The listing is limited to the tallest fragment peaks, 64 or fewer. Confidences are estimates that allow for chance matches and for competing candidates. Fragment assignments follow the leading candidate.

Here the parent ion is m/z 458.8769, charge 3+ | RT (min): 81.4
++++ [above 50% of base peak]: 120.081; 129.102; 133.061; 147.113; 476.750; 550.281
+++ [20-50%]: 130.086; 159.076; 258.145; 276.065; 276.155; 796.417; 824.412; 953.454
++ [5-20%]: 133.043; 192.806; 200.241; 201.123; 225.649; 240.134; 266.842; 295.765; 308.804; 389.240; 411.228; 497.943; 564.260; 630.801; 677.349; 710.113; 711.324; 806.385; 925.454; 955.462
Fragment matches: y1 = 147.113, y2 = 276.155, y3 = 389.240, y6^2+ = 411.228, y7^2+ = 476.750, y8^2+ = 550.281, b2 = 276.065, y1-H2O = 129.102, y1-NH3 = 130.086, y2-H2O = 258.145, internal-FMRE = 564.260, imm F = 120.081, imm C(cam) = 133.043
Proposed peptide: DC(+57.02)FMREFLEK [very high]
Modifications: carbamidomethylation on C2
Elemental formula: C60H91N15O18S2
Precursor error: -1.4 ppm
Matched intensity: 56%
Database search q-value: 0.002
Stretches of unproven order: D1-C2, R5-F7

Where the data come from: Cleavage enzyme: trypsin. Spectra were acquired by HCD fragmentation; the instrument was Orbitrap Exploris 480.